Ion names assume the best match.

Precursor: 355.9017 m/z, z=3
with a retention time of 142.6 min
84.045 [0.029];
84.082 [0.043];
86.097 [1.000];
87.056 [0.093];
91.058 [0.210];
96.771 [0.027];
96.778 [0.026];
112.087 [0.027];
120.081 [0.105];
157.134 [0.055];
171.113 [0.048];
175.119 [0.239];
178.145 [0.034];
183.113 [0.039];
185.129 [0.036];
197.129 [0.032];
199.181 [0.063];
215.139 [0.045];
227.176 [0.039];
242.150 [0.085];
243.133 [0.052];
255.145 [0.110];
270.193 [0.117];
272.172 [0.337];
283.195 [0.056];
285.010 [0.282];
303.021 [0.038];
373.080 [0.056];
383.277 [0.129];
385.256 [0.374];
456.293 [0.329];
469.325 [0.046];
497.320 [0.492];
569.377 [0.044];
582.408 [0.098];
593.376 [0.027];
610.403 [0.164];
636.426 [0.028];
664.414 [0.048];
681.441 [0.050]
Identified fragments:
175.119	y1
272.172	y2
385.256	y3
456.293	y4
569.377	y5
270.193	b2
383.277	b3
497.320	b4
610.403	b5
681.441	b6
255.145	y2-NH3
593.376	b5-NH3
664.414	b6-NH3
469.325	a4
582.408	a5
157.134	internal-LA-CO
185.129	internal-LA
199.181	internal-LI-CO
227.176	internal-LI
86.097	imm. L/I
87.056	imm. N
112.087	imm. R-NH3
Candidates, best first: {"RLINLALPR": "confident, 99%"}
Modified residues: none; Molecular formula: C48H88N16O11; Theoretical neutral mass: 1064.6818 Da; Error: +1.3 ppm; Bonds covered: 7 of 8; Cleavage: one end was not made by the enzyme; Stretches of unproven order: R1-L2

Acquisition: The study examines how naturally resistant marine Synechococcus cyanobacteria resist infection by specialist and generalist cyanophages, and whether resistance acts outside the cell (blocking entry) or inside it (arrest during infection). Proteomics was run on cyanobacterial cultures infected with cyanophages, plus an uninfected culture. Sample conditions: organism: Synechococcus; treatment: cyanophage infection. Peptides were produced with trypsin as the protease. Note that the data were acquired on Q Exactive with HCD fragmentation.